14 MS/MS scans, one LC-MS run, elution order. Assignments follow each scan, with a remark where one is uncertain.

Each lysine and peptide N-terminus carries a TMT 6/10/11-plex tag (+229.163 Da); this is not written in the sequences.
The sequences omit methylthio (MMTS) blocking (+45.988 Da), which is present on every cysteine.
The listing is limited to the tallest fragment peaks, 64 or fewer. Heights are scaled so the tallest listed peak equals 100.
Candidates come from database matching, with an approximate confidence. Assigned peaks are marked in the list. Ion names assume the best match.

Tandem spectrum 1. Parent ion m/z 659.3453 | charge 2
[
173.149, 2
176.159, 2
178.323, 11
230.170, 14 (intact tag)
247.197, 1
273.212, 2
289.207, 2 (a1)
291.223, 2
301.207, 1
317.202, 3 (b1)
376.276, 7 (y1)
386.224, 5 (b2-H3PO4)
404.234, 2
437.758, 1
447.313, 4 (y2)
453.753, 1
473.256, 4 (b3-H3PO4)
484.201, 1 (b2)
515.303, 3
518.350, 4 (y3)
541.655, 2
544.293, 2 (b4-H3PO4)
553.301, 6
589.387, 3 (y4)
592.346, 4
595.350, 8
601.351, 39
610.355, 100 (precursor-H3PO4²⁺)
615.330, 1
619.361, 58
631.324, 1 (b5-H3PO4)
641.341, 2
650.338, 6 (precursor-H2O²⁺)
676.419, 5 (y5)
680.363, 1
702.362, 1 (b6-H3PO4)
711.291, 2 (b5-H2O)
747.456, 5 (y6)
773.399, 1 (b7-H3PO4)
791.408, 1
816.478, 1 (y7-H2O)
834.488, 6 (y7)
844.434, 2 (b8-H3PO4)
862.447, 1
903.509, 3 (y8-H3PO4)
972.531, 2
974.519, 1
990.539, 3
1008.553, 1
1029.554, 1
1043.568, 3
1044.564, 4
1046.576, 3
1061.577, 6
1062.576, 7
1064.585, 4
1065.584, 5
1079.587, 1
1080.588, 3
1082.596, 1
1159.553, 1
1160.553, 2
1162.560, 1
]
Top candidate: SS(+79.97)SASAAAK (probable) or SSS(+79.97)ASAAAK (outside chance)
Elemental formula: C46[13C]8H95N12[15N]2O21P; Neutral mass: 1316.676 Da; Order not shown by the fragments: none

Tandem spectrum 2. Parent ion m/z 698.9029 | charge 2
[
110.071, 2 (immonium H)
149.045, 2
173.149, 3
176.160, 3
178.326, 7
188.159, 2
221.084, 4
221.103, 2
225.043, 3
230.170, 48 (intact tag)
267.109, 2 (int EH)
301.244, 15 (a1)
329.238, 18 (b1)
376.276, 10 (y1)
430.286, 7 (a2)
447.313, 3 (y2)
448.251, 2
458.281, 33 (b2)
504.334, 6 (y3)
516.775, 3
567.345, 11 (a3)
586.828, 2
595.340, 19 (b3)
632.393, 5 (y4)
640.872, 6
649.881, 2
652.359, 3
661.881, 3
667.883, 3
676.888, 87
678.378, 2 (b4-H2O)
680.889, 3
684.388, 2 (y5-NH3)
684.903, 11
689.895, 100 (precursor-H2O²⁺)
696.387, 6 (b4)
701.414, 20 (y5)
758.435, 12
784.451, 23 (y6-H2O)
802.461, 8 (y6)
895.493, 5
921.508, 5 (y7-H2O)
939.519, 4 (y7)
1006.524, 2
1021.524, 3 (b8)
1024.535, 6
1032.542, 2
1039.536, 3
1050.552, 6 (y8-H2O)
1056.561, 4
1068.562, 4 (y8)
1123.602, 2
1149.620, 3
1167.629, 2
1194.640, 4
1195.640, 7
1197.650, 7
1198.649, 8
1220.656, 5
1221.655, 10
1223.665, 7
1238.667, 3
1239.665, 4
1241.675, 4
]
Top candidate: VEHTS(-18.01)QGAK (probable)
Elemental formula: C55[13C]8H103N15[15N]2O18; Neutral mass: 1395.791 Da; Order not shown by the fragments: none

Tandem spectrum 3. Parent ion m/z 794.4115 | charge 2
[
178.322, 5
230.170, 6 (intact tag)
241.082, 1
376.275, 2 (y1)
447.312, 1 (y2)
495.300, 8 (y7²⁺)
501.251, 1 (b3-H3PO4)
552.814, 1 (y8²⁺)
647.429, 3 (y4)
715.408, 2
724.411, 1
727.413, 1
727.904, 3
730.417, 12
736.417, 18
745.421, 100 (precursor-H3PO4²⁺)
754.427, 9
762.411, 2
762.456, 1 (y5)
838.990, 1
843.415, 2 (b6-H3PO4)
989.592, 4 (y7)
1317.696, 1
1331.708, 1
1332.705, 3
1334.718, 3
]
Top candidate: S(+79.97)SDARDLSAK (uncertain) or SS(+79.97)DARDLSAK (uncertain)
Neutral mass: 1586.808 Da

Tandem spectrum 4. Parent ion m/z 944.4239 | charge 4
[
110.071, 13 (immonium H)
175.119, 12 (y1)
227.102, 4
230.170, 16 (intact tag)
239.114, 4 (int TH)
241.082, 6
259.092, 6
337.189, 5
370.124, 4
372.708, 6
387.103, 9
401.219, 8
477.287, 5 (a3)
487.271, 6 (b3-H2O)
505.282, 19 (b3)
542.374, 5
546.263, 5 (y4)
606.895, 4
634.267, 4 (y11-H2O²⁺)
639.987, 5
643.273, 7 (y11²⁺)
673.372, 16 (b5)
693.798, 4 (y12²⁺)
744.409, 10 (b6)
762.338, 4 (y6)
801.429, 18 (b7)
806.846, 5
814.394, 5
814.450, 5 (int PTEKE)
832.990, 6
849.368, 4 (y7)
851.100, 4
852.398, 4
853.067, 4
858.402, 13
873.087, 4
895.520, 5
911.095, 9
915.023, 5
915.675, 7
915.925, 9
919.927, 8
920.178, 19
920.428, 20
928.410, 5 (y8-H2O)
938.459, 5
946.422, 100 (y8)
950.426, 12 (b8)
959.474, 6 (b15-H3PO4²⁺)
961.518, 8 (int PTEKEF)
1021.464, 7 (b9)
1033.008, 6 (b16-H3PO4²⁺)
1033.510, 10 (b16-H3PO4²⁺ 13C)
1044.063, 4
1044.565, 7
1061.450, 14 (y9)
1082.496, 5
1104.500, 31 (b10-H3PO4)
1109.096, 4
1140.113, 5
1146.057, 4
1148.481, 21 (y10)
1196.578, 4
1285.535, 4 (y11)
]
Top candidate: SSTPAAGCAT(+79.97)PTEKEFPQTHSDPSSEQQN(+0.98)R isolated at M+1 (uncertain) or SSTPAAGCAT(+79.97)PTEKEFPQTHSDPSSEQQ(+0.98)NR isolated at M+1 (outside chance) or SSTPAAGCAT(+79.97)PTEKEFPQTHSDPSSEQ(+0.98)QNR isolated at M+1 (outside chance)
Neutral mass: 3773.666 Da (M+1 peak)

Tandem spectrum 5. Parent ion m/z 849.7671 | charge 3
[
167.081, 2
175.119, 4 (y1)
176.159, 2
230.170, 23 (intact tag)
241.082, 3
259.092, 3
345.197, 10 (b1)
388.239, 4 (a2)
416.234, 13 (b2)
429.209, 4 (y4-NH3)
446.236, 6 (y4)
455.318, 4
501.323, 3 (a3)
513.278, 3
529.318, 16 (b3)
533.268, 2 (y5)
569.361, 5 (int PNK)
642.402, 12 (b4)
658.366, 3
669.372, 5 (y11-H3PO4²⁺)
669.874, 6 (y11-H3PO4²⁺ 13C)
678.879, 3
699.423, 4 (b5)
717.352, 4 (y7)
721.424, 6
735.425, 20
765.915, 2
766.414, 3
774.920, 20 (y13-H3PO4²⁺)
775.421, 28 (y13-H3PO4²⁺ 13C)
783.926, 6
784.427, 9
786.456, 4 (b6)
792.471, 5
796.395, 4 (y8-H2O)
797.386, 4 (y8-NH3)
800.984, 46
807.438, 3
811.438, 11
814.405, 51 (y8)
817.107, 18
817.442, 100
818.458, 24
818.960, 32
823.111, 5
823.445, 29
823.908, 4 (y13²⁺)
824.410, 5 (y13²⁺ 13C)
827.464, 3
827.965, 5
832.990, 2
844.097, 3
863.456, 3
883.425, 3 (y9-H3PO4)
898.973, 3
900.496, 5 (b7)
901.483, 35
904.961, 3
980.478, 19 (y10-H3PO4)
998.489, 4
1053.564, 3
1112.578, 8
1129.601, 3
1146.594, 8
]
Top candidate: DALLGSNPNKPS(+79.97)PPSSPSSR isolated at M+1 (secure)
Elemental formula: C100[13C]8H179N28[15N]2O38P; Neutral mass: 2546.279 Da (M+1 peak); Order not shown by the fragments: P8-S12, P14-S15, P17-S19

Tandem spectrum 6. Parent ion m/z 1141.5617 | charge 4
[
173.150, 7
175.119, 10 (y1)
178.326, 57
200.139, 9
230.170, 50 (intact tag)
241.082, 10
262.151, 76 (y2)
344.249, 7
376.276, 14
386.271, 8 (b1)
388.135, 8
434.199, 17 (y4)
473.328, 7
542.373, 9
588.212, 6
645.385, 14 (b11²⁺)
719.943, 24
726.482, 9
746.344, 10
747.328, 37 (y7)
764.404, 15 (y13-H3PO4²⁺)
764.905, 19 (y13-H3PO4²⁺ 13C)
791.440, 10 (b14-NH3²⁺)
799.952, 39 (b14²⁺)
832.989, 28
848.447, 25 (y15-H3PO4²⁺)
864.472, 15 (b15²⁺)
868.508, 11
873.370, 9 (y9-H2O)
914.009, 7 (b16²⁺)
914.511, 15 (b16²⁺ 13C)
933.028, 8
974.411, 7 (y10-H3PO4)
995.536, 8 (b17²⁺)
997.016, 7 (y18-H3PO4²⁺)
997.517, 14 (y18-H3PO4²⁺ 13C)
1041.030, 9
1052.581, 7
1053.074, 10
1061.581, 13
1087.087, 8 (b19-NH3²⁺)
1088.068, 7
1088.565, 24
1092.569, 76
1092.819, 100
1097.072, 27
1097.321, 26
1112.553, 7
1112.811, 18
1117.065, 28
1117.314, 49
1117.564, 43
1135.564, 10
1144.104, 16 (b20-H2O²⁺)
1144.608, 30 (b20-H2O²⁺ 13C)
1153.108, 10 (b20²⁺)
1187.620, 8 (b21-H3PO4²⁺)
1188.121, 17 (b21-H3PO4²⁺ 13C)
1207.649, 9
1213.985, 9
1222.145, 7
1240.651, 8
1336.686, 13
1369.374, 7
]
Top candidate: RGPARPSLPGAPPDEVYLSDS(+79.97)PAEPAPVKT(+79.97)GSPSQ(+0.98)GDSR isolated at M+1 (favoured)
Neutral mass: 4562.218 Da (M+1 peak)

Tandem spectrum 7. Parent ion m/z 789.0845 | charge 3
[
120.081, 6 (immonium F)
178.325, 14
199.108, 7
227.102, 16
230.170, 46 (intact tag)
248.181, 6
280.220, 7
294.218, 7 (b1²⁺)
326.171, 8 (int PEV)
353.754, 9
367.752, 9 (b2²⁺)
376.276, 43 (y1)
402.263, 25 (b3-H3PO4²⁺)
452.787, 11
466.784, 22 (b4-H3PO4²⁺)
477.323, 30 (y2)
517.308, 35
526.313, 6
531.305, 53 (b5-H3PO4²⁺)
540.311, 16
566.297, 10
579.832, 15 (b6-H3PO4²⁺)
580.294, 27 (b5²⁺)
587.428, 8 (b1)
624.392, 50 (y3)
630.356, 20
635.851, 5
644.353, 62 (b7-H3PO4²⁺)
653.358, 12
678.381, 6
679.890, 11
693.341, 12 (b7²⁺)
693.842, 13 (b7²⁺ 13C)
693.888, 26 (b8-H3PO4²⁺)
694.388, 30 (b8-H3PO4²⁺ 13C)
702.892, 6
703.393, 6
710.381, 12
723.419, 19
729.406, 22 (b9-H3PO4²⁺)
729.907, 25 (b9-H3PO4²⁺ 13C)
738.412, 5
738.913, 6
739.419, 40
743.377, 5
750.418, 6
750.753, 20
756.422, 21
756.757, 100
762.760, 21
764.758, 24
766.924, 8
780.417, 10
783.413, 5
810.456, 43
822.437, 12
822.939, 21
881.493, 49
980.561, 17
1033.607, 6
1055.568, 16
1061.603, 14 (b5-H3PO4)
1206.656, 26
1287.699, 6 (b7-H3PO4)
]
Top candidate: KFS(+79.97)EEPEVAANFTK isolated at M+1 (uncertain)
Neutral mass: 2364.232 Da (M+1 peak)

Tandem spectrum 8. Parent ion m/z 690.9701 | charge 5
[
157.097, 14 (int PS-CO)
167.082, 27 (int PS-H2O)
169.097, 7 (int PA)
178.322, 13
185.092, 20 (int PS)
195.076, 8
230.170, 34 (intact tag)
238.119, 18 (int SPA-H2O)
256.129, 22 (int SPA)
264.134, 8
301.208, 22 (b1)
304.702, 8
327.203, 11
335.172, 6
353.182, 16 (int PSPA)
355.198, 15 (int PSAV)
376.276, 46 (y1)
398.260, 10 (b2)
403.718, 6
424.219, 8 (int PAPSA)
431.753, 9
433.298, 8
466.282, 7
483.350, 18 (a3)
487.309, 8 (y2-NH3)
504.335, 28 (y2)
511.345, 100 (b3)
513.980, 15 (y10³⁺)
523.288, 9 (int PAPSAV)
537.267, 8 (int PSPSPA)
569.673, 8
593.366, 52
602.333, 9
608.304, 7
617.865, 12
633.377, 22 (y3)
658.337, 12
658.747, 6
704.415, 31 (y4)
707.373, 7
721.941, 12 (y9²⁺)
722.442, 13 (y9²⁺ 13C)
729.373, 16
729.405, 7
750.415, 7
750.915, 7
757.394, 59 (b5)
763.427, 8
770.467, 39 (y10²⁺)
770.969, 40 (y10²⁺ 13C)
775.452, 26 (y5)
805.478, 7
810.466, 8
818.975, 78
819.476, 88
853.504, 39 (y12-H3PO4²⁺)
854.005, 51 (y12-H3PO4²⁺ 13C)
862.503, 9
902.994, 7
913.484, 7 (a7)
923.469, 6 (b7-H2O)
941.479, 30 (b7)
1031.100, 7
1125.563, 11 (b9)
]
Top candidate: APIPCPSPSPAPSAVPS(+79.97)PPKNVAAEQK (probable) or APIPCPSPSPAPS(+79.97)AVPSPPKNVAAEQK (outside chance)
Elemental formula: C142[13C]12H252N34[15N]3O45PS2; Neutral mass: 3449.814 Da; Order not shown by the fragments: P4-C5, P6-S7, P8-S9, P10-S17, P19-V22

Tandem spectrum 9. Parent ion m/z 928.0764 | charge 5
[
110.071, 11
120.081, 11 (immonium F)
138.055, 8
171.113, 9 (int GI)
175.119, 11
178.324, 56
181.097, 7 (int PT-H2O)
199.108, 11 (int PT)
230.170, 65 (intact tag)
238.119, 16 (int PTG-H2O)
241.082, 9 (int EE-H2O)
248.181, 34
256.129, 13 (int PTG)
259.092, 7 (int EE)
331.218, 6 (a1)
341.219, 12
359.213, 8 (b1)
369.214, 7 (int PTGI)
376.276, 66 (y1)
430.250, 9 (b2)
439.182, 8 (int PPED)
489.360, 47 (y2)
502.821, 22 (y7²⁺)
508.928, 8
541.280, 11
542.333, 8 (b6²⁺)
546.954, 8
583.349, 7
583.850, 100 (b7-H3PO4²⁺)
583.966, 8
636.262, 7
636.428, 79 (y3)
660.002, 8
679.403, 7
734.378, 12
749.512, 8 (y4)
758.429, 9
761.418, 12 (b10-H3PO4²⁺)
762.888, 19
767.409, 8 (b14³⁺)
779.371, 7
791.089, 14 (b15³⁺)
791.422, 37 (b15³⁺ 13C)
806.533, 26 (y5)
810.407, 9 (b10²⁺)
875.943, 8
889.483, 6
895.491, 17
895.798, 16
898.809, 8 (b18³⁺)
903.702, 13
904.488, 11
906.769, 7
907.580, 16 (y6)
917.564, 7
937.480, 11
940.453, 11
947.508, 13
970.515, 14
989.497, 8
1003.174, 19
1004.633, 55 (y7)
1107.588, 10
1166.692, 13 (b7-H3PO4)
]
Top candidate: EAPAKQT(+79.97)PEEPPKEAPPEDQS(+79.97)PTAEEPTGIFLK isolated at M+1 (favoured) or EAPAKQT(+79.97)PEEPPKEAPPEDQSPT(+79.97)AEEPTGIFLK isolated at M+1 (outside chance)
Neutral mass: 4635.346 Da (M+1 peak)

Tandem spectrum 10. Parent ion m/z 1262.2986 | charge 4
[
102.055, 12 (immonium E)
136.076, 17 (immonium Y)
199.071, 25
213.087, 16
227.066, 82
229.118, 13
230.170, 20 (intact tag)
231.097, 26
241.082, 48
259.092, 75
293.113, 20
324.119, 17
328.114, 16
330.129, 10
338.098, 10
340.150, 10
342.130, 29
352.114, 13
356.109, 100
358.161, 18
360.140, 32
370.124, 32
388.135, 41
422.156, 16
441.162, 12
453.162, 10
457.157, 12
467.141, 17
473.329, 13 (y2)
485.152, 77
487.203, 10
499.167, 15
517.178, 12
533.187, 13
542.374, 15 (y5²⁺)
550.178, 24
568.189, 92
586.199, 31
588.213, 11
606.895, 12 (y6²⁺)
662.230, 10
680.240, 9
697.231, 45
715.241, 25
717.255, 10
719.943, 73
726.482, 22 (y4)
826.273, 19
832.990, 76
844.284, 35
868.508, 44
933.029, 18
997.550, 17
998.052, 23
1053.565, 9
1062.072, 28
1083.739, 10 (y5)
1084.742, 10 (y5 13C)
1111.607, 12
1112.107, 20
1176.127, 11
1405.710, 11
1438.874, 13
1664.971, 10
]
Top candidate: MS(+79.97)DEETEQVEEQY(+79.97)EEEEEAQEEEEVQEEEKPRPK isolated at M+1 (outside chance) or MS(+79.97)DEET(+79.97)EQVEEQYEEEEEAQEEEEVQEEEKPRPK isolated at M+1 (outside chance) or MSDEET(+79.97)EQVEEQY(+79.97)EEEEEAQEEEEVQEEEKPRPK isolated at M+1 (outside chance)
Neutral mass: 5045.165 Da (M+1 peak)

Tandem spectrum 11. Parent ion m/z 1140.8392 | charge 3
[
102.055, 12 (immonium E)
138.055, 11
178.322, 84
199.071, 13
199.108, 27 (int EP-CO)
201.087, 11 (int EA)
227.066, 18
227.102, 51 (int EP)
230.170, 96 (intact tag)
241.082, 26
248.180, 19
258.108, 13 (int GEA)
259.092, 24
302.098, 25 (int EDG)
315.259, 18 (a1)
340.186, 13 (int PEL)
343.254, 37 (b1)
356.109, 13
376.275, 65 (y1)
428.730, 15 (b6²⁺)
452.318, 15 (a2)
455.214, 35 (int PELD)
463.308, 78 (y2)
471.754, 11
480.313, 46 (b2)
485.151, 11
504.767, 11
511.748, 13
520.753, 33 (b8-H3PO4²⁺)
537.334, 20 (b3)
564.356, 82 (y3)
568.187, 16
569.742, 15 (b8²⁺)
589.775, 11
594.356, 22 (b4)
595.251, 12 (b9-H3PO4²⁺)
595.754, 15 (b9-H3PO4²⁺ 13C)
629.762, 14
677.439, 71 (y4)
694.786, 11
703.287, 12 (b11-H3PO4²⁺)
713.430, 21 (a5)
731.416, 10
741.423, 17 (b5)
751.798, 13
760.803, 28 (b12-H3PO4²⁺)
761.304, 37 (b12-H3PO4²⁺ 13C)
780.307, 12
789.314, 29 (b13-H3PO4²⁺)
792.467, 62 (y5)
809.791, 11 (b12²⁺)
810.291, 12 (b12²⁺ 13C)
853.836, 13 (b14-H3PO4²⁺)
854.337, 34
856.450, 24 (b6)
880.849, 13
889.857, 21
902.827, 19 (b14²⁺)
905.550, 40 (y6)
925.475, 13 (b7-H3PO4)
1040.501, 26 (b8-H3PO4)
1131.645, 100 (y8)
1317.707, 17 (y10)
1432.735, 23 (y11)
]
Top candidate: LHGGFDS(+79.97)DCSEDGEALN(+0.98)GEPELDLTSK (probable)
Elemental formula: C134[13C]8H221N32[15N]2O57PS2; Neutral mass: 3419.496 Da; Order not shown by the fragments: S7-D8, C9-D12, G13-E14, A15-L16, G18-E19, P20-E21

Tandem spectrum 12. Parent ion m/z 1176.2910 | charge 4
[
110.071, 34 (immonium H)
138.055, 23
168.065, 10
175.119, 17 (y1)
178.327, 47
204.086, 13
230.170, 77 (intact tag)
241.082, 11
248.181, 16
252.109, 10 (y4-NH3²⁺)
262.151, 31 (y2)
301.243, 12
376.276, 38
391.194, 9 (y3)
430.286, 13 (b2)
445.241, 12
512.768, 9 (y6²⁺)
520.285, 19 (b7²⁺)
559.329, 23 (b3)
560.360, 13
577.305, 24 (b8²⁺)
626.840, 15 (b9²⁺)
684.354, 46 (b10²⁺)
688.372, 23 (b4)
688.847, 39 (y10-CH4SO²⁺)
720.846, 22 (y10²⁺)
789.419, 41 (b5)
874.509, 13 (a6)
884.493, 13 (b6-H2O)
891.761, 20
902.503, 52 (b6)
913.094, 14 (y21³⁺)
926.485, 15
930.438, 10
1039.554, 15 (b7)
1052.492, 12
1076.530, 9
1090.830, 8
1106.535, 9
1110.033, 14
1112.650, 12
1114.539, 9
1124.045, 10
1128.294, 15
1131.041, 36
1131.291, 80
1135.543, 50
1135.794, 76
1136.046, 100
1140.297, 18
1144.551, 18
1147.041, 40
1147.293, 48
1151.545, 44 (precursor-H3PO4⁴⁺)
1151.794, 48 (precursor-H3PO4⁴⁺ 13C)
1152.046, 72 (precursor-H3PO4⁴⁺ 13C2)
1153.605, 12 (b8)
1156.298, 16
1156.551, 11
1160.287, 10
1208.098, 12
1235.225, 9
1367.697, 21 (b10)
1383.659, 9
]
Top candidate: SLEETLHNVDLSS(+79.97)DDELPRDEEALEDSAEEKM(+15.99)EESR isolated at M+1 (uncertain) or SLEETLHNVDLS(+79.97)SDDELPRDEEALEDSAEEKM(+15.99)EESR isolated at M+1 (outside chance)
Neutral mass: 4701.135 Da (M+1 peak)

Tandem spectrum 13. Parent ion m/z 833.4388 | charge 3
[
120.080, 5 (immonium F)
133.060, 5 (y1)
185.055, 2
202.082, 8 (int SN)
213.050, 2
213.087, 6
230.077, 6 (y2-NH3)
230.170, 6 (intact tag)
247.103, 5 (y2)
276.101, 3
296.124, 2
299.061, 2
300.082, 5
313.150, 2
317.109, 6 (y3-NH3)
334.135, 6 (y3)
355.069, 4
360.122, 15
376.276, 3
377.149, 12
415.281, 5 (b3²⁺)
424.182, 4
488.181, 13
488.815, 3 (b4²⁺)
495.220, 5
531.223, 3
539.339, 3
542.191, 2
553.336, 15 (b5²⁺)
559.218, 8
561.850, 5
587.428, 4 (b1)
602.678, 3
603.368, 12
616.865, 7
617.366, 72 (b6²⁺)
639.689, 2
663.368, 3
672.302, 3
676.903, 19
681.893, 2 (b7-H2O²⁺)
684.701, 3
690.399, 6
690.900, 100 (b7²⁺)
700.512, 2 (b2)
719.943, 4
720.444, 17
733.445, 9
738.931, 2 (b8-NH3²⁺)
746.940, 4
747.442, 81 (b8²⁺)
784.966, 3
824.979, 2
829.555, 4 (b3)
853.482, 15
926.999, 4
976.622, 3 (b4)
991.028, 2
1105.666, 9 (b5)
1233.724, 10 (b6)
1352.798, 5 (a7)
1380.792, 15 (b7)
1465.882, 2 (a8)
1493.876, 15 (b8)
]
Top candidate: KIEFEQFLPMMQAISNN (secure)
Elemental formula: C107[13C]8H182N24[15N]2O31S2; Neutral mass: 2497.295 Da; Order not shown by the fragments: P9-I14

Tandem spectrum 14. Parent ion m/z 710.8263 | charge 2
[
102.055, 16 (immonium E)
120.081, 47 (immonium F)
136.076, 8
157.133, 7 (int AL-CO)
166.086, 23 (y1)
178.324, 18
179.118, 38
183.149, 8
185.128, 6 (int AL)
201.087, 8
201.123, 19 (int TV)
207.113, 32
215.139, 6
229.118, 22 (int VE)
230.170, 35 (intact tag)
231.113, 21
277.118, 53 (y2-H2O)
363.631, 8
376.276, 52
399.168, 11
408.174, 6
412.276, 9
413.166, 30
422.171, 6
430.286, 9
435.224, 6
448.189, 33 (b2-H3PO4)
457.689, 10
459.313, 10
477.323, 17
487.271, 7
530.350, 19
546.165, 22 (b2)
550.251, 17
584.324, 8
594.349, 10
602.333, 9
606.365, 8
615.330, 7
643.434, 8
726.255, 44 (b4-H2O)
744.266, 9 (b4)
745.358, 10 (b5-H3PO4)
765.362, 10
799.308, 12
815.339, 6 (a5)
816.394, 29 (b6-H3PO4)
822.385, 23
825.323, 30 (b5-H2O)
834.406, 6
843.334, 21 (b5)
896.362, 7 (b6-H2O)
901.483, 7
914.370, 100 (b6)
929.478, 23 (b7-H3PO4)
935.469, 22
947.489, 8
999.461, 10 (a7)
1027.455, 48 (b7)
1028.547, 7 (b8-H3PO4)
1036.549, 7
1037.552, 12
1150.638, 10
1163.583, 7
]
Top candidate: CS(+79.97)PTVALVEF (secure)
Elemental formula: C57[13C]4H99N11[15N]O20PS2; Neutral mass: 1419.638 Da; Order not shown by the fragments: C1-S2, P3-T4, V8-E9

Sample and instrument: Sample origin: Mus musculus. Peptides were produced with trypsin as the protease. Run on Orbitrap Fusion Lumos.